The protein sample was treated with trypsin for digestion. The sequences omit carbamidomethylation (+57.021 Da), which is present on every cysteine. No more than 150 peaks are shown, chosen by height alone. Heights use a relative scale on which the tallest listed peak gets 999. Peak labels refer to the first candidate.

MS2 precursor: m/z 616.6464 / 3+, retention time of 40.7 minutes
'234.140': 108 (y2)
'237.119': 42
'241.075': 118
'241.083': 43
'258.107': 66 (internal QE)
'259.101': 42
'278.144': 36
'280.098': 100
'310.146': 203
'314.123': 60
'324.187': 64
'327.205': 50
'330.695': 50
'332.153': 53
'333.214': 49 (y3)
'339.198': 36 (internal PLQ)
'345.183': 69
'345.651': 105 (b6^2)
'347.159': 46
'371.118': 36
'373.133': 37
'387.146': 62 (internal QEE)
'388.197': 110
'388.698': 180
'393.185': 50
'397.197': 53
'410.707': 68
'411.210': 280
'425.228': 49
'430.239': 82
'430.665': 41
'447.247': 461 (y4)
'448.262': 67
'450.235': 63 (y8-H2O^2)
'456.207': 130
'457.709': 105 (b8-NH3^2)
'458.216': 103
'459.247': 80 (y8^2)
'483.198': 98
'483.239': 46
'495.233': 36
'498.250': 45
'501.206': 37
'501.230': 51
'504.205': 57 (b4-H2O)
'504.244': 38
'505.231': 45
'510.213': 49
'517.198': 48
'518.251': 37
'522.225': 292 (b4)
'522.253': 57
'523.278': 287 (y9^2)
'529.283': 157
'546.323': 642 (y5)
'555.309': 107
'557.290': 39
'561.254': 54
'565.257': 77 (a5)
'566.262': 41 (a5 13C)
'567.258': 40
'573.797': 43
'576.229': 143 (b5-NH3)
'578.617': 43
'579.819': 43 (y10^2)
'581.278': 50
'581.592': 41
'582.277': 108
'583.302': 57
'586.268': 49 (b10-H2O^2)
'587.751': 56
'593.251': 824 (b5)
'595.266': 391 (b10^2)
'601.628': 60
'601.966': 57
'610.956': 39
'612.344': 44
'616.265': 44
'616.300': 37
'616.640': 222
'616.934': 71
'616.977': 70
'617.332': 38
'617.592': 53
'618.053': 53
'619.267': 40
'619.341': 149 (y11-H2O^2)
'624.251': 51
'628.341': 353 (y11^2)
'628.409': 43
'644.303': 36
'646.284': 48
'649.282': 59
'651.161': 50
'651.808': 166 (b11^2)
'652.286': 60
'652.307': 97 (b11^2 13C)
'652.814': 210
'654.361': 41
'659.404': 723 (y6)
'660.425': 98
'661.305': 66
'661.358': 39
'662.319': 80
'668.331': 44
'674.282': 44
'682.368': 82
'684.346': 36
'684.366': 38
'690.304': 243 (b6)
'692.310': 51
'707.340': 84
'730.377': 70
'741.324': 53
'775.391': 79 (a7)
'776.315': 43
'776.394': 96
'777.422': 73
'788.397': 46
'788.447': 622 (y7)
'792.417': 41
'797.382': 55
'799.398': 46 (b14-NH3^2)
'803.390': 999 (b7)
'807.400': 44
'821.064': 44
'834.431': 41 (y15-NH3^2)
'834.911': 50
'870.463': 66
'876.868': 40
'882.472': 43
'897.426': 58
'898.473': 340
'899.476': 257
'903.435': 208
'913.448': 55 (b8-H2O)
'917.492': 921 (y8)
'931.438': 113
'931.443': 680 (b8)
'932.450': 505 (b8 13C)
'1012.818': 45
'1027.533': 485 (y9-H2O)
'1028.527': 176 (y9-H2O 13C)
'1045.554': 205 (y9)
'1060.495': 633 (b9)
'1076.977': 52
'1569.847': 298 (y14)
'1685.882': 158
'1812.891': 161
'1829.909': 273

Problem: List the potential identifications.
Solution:
#1 YDKDAPLQEELVNVSK | 99%

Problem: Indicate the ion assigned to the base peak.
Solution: The signal at m/z 803.390 is annotated b7: the first 7 residues (YDKDAPL), charge 1+.